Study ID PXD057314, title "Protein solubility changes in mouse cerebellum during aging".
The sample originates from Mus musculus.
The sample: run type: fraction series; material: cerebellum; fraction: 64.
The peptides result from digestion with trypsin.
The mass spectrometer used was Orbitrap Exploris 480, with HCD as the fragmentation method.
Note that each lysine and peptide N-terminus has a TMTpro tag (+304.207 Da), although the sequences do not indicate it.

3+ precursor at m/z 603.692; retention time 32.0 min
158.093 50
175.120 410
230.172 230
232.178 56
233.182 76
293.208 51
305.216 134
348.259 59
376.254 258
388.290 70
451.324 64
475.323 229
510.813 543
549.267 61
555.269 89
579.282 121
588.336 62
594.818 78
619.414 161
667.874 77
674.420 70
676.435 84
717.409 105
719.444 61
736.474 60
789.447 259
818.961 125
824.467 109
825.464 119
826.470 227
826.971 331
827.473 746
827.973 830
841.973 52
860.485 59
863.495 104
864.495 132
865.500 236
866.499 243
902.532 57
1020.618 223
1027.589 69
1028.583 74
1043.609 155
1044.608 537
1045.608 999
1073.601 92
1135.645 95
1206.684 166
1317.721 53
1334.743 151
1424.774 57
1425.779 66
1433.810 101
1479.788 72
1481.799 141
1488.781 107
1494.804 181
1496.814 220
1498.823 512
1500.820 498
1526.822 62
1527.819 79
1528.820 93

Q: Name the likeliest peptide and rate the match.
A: AVQADGQVKER
Conf.: 99%

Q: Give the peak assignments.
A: 175.12 y1, 736.47 y3, 1020.62 y6, 510.81 y6 2+, 1135.65 y7, 1206.68 y8, 1334.74 y9, 667.87 y9 2+, 1433.81 y10, 717.41 y10 2+, 376.25 b1, 475.32 b2, 674.42 b4, 789.45 b5, 1073.60 b8, 158.09 y1-NH3, 719.44 y3-NH3, 1317.72 y9-NH3, 348.26 a1, 1045.61 a8, 305.22 intact tag

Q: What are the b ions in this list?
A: b1, b2, b4, b5 and b8.

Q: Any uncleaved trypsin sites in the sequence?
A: Uncut after K9; total 1.

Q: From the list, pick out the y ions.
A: y1, y3, y6, y7, y8, y9 and y10.